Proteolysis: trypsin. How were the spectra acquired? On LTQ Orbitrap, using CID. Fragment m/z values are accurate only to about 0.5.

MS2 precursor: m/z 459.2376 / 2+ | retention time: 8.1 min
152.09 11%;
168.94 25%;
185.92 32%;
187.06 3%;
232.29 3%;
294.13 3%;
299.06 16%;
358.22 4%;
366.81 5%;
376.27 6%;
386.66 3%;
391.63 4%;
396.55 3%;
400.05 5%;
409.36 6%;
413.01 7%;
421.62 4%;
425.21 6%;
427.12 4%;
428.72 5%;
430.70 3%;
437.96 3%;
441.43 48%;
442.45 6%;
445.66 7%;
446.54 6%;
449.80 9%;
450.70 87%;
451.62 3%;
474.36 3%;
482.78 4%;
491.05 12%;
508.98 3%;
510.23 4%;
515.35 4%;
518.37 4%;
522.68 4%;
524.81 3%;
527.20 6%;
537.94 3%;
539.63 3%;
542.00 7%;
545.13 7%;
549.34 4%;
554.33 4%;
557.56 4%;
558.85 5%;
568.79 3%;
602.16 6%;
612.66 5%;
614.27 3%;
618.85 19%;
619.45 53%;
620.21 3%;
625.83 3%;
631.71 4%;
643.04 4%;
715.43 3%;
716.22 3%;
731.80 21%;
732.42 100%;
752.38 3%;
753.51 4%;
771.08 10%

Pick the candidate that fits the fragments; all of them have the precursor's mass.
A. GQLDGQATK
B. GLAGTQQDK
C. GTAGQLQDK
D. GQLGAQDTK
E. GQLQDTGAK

E, i.e. GQLQDTGAK. b and y ion matches: 7 for A, 6 for B, 3 for C, 9 for D and 12 for E.

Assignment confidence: firm, 99%
Assigned peaks:
- b2-NH3, 168.94
- b2, 185.92
- b3, 299.06
- b4, 427.12
- precursor-H2O^2+, 449.80
- y5, 491.05
- b5, 542.00
- y6-NH3, 602.16
- y6, 619.45
- b6, 643.04
- y7, 732.42
- b8, 771.08